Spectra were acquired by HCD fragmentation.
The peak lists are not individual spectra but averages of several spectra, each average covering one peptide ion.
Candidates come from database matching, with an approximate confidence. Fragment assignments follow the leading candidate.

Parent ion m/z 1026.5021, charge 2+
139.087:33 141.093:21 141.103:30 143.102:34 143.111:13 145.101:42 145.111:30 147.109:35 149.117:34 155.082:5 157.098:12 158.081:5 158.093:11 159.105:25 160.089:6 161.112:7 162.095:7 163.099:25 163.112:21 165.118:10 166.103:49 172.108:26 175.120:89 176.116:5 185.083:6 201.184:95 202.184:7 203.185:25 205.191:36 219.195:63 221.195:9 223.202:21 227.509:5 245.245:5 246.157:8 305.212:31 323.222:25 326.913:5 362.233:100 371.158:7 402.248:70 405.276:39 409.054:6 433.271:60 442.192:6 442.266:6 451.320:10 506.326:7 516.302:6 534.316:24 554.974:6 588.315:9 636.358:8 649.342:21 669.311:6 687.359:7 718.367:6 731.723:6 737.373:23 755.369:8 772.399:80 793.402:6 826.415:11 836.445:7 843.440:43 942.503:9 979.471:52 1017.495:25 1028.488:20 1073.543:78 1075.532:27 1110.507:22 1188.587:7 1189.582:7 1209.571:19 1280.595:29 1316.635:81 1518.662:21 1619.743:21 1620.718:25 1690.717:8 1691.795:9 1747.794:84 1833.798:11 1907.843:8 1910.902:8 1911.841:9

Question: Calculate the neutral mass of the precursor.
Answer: 2050.990 Da, found by subtracting 1.00728 from the m/z and multiplying the difference by 2.

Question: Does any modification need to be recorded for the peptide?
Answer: Yes. Modification entry: an iTRAQ 8-plex tag on the N-terminus.

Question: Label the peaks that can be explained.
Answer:
175.120 → y1 +R
402.248 → y4 +GAV
588.315 → y6 +GE
772.399 → y8 +PS
843.440 → y9 +A
942.503 → y10 +V
1073.543 → y11 +M
1188.587 → y12 +D
1316.635 → y14 +GA
1518.662 → y16 +SD
1619.743 → y17 +T
362.233 → b1 +[iTRAQ8plex]-G
433.271 → b2 +A
534.316 → b3 +T
793.402 → b6 +SDG
979.471 → b8 +AD
1110.507 → b9 +M
1209.571 → b10 +V
1280.595 → b11 +A
158.093 → y1-NH3
755.369 → y8-NH3
826.415 → y9-NH3
516.302 → b3-H2O
718.367 → b5-H2O
405.276 → a2
506.326 → a3
1017.495 → precursor-H2O 2+
371.158 → int(PSGE)
305.212 → whole tag
1189.582 → y12 isotope

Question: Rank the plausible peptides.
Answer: [iTRAQ8plex]-GATSDGADMVAPSGEGAVR - 0.99

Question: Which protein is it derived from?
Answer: 3-oxoacyl-[acyl-carrier-protein] synthase 1 (fabB, P0A953), residues 261 to 279.

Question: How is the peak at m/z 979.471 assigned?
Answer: m/z 979.471 is due to b8, that is, the first 8 residues (GATSDGAD), charge 1+.